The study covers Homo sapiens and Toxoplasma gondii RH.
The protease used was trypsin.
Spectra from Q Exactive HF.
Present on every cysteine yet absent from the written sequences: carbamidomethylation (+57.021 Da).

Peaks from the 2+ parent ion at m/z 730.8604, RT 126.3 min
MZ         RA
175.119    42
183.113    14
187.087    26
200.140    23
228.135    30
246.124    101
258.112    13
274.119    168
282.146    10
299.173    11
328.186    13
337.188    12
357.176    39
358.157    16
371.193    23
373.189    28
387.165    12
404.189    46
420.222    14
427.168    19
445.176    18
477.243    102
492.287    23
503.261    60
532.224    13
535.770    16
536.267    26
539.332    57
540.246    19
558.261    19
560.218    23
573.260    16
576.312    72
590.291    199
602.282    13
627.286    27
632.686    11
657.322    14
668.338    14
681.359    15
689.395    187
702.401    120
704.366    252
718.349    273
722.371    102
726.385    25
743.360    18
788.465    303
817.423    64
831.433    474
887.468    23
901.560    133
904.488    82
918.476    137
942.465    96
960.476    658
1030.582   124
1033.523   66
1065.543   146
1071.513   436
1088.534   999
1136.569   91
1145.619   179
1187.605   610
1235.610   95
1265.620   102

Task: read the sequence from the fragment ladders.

Precursor m/z 730.8604 at 2+ works out to 1459.706 Da neutral mass.

Beginning at water plus a proton (19.018), read the y ions from the C-terminus:
y1 175.119: +156.101 = R
y3 404.189: +229.070 = perhaps D + N (order unknown)
y4 503.261: +99.072 = V
y5 590.291: +87.030 = S
y6 718.349: +128.058 = Q
y7 831.433: +113.084 = L/I
y8 960.476: +129.043 = E
y9 1088.534: +128.058 = Q
y10 1187.605: +99.071 = V
From the final y ion to the full peptide (MH+): 273.11 = perhaps C(+57.02) + L/I, or S + W (order unknown)

b-ion ladder, read starting at the N-terminus, from a single proton (1.007):
b2 274.119: +273.112 = perhaps C(+57.02) + L/I, or S + W (order unknown)
b3 373.189: +99.070 = V

So far the sequence reads [273.112 Da]VQELQSV[229.070 Da]R, with masses in place of the unread parts. Each L may be isoleucine.

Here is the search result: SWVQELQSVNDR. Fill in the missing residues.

- SW: calculated 273.111, observed 273.112
- ND: calculated 229.070, observed 229.070
The whole peptide comes to 1459.706 Da, against 1459.706 measured.

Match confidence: almost certain, 99%
Marked peaks: 175.119: y_1, 404.189: y_3, 503.261: y_4, 590.291: y_5, 718.349: y_6, 831.433: y_7, 960.476: y_8, 1088.534: y_9, 1187.605: y_10, 274.119: b_2, 373.189: b_3, 387.165: y_3-NH3, 573.260: y_5-NH3, 942.465: y_8-H2O, 1071.513: y_9-NH3, 535.770: y_9-H2O++, 246.124: a_2, 200.140: VQ-CO internal, 228.135: VQ internal, 357.176: VQE internal, 371.193: QEL internal